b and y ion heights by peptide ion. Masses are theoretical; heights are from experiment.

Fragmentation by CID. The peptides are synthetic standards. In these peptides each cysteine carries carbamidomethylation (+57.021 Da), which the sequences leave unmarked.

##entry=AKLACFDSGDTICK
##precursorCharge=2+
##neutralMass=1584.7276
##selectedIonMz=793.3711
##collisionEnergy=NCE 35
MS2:
m/z 307.143 intensiteit 42 "y2"
m/z 313.223 intensiteit 19 "b3"
m/z 384.261 intensiteit 19 "b4"
m/z 420.228 intensiteit 6 "y3"
m/z 475.724 intensiteit 1 "b9 2+"
m/z 521.275 intensiteit 73 "y4"
m/z 544.291 intensiteit 17 "b5"
m/z 583.761 intensiteit 4 "b11 2+"
m/z 601.744 intensiteit 12 "y10 2+"
m/z 636.302 intensiteit 8 "y5"
m/z 637.263 intensiteit 3 "y11 2+"
m/z 640.303 intensiteit 2 "b12 2+"
m/z 691.360 intensiteit 24 "b6"
m/z 693.324 intensiteit 29 "y6"
m/z 720.318 intensiteit 3 "b13 2+"
m/z 757.853 intensiteit 22 "y13 2+"
m/z 780.356 intensiteit 99 "y7"
m/z 806.387 intensiteit 48 "b7"
m/z 893.419 intensiteit 13 "b8"
m/z 895.383 intensiteit 62 "y8"
m/z 950.440 intensiteit 5 "b9"
m/z 1042.451 intensiteit 81 "y9"
m/z 1065.467 intensiteit 77 "b10"
m/z 1166.515 intensiteit 13 "b11"
m/z 1202.482 intensiteit 98 "y10"
m/z 1273.519 intensiteit 100 "y11"
m/z 1279.599 intensiteit 54 "b12"
m/z 1386.603 intensiteit 85 "y12"
m/z 1439.629 intensiteit 17 "b13"

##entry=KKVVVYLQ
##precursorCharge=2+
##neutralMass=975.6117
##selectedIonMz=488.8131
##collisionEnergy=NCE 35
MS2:
m/z 147.076 intensiteit 23 "y1"
m/z 257.197 intensiteit 4 "b2"
m/z 260.160 intensiteit 24 "y2"
m/z 356.266 intensiteit 8 "b3"
m/z 415.779 intensiteit 11 "b7 2+"
m/z 423.224 intensiteit 29 "y3"
m/z 455.334 intensiteit 25 "b4"
m/z 522.292 intensiteit 14 "y4"
m/z 554.402 intensiteit 59 "b5"
m/z 621.361 intensiteit 4 "y5"
m/z 717.466 intensiteit 33 "b6"
m/z 720.429 intensiteit 3 "y6"
m/z 830.550 intensiteit 100 "b7"
m/z 848.524 intensiteit 8 "y7"

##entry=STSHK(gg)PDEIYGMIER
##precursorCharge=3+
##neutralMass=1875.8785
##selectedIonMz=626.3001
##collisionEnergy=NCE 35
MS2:
m/z 304.162 intensiteit 5 "y2"
m/z 376.688 intensiteit 1 "b6 2+"
m/z 384.689 intensiteit 14 "y6 2+"
m/z 413.178 intensiteit 4 "b4"
m/z 417.246 intensiteit 11 "y3"
m/z 434.201 intensiteit 7 "b7 2+"
m/z 441.231 intensiteit 4 "y7 2+"
m/z 498.723 intensiteit 14 "b8 2+"
m/z 505.752 intensiteit 2 "y8 2+"
m/z 548.286 intensiteit 15 "y4"
m/z 555.265 intensiteit 100 "b9 2+"
m/z 563.266 intensiteit 5 "y9 2+"
m/z 605.308 intensiteit 81 "y5"
m/z 611.792 intensiteit 9 "y10 2+"
m/z 636.796 intensiteit 20 "b10 2+"
m/z 655.316 intensiteit 6 "b5"
m/z 665.307 intensiteit 15 "b11 2+"
m/z 730.827 intensiteit 12 "b12 2+"
m/z 732.861 intensiteit 5 "y11 2+"
m/z 752.369 intensiteit 1 "b6"
m/z 768.371 intensiteit 79 "y6"
m/z 787.369 intensiteit 6 "b13 2+"
m/z 801.391 intensiteit 4 "y12 2+"
m/z 844.907 intensiteit 4 "y13 2+"
m/z 851.891 intensiteit 5 "b14 2+"
m/z 867.396 intensiteit 6 "b7"
m/z 881.455 intensiteit 7 "y7"
m/z 996.438 intensiteit 6 "b8"
m/z 1010.498 intensiteit 3 "y8"
m/z 1109.522 intensiteit 6 "b9"